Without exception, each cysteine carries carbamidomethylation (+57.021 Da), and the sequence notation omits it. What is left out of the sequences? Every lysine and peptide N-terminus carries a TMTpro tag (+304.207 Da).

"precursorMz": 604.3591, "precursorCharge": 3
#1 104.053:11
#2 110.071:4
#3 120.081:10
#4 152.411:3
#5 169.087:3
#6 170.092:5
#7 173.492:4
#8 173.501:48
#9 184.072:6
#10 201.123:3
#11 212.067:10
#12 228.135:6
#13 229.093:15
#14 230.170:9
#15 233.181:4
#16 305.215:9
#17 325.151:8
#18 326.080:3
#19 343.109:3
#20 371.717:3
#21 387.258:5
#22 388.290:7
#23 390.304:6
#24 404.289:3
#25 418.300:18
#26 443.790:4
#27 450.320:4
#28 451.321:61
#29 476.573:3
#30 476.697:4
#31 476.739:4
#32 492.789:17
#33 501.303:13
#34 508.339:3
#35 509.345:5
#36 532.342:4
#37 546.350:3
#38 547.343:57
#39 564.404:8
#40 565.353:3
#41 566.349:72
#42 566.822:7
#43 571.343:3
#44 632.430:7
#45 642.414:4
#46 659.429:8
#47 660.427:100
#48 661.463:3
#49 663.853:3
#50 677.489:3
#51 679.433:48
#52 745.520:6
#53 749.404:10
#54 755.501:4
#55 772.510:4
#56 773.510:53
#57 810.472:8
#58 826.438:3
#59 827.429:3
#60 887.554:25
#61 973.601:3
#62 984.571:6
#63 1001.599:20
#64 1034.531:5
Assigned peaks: 451.321: y1+ +K, 566.349: y2+ +D, 679.433: y3+ +L, 810.472: y4+ +M, 418.300: b1+ +I, 547.343: b2+ +Q(deam), 660.427: b3+ +L, 773.510: b4+ +I, 887.554: b5+ +N, 1001.599: b6+ +N, 642.414: b3-H2O+, 755.501: b4-H2O+, 984.571: b6-NH3+, 390.304: a1+, 632.430: a3+, 745.520: a4+, 973.601: a6+, 228.135: int. IN, 229.093: int. NN, 104.053: Imm-M, 305.215: cleaved tag
Top hit: IQ(deam)LINNMLDK
Assignment confidence: 99%
PTMs: deamidation on Q2
Formula: C68[13C]14H141N15[15N]4O23S
Calculated mass: 1810.0520 Da
Precursor mass error: +1.9 ppm
Matched intensity: 67%
Bond coverage: 9 of 9
Taxon: Mus musculus
Stretches of unproven order: none

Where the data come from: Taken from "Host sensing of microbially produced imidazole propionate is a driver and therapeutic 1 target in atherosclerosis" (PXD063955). This sample is of Mus musculus origin. The protease used was trypsin. The spectra come from Orbitrap Fusion, and fragmentation was by HCD.